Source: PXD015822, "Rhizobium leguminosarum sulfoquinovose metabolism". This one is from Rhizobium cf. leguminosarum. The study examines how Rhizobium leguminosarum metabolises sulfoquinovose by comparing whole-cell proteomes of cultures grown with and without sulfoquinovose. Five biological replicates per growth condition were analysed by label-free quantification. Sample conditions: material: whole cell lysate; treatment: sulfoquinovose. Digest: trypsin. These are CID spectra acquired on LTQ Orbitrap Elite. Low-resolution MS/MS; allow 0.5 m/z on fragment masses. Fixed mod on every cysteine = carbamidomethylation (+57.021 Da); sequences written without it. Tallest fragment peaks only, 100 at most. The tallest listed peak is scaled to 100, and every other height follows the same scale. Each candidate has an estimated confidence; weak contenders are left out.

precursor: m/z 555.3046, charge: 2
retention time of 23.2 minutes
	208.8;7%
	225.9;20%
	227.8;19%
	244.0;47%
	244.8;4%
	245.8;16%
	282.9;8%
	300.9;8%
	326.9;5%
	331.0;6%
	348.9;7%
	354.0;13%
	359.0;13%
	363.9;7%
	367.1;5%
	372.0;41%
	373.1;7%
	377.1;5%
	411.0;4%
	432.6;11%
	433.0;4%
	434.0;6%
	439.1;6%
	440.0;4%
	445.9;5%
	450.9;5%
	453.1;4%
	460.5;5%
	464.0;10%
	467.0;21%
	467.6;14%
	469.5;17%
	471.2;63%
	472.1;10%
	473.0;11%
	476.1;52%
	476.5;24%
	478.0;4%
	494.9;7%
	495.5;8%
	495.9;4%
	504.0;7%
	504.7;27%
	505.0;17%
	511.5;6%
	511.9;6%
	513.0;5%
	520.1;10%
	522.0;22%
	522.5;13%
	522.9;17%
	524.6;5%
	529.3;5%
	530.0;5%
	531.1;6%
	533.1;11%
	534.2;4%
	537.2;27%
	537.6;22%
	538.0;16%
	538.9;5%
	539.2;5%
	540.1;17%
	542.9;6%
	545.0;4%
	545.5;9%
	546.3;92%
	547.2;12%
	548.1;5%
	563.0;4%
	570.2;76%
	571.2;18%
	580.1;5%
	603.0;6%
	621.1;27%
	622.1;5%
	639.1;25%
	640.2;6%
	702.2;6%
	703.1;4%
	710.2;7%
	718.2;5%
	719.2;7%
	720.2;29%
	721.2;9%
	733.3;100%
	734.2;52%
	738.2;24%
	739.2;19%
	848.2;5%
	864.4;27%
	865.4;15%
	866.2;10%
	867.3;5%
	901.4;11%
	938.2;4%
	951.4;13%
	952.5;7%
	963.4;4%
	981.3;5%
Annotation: 244.0 (y2), 372.0 (y3), 471.2 (y4), 570.2 (y5), 733.3 (y6), 864.4 (y7), 432.6 (y7²⁺), 951.4 (y8), 476.1 (y8²⁺), 504.7 (y9²⁺), 245.8 (b3), 377.1 (b4), 540.1 (b5), 639.1 (b6), 738.2 (b7), 963.4 (b9), 354.0 (y3-H2O), 359.0 (b4-H2O), 522.0 (b5-H2O), 621.1 (b6-H2O), 720.2 (b7-H2O), 848.2 (b8-H2O), 348.9 (a4), 710.2 (a7), 546.3 (precursor-H2O²⁺), 373.1 (y3 M+1), 472.1 (y4 M+1), 571.2 (y5 M+1), 622.1 (b6-H2O M+1), 640.2 (b6 M+1), 721.2 (b7-H2O M+1), 734.2 (y6 M+1), 865.4 (y7 M+1), 952.5 (y8 M+1)
Candidate sequences: {"TGSMYVVKPK": "99%"}
Modifications: none | Elemental formula: C50H84N12O14S | Bonds covered: 9 of 9 | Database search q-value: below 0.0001 | Neutral mass: 1108.595 Da